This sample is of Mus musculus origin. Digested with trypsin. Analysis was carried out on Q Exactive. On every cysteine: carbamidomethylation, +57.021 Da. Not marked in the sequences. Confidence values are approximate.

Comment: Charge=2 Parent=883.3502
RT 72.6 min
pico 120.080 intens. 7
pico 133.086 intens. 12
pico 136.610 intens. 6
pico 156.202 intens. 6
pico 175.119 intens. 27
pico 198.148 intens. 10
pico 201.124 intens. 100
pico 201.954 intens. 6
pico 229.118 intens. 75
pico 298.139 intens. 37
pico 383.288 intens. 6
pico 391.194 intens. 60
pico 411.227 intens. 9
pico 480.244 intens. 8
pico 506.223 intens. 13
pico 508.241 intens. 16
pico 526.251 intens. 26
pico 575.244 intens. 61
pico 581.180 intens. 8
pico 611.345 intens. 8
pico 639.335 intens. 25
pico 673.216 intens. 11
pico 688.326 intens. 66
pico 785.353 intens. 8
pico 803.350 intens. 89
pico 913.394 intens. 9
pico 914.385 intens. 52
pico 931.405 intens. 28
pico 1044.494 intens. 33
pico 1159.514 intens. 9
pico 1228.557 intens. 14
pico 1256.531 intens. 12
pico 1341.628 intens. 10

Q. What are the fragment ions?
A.
- 175.119: y_1
- 201.124: a_2
- 229.118: b_2
- 391.194: y_3
- 411.227: b_4-H3PO4
- 506.223: y_4
- 526.251: b_5-H3PO4
- 575.244: y_5-H3PO4
- 639.335: b_6-H3PO4
- 673.216: y_5
- 688.326: y_6-H3PO4
- 803.350: y_7-H3PO4
- 931.405: y_8-H3PO4
- 1044.494: y_9-H3PO4
- 1159.514: y_10-H3PO4

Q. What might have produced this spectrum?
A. DLLS[Phospho]DLQDIS[Phospho]DSER (98%)

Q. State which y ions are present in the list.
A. y1, y3, y4 and y5.

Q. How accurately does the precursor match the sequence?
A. The calculated value is m/z 883.3501, and the resulting error is +0.1 ppm.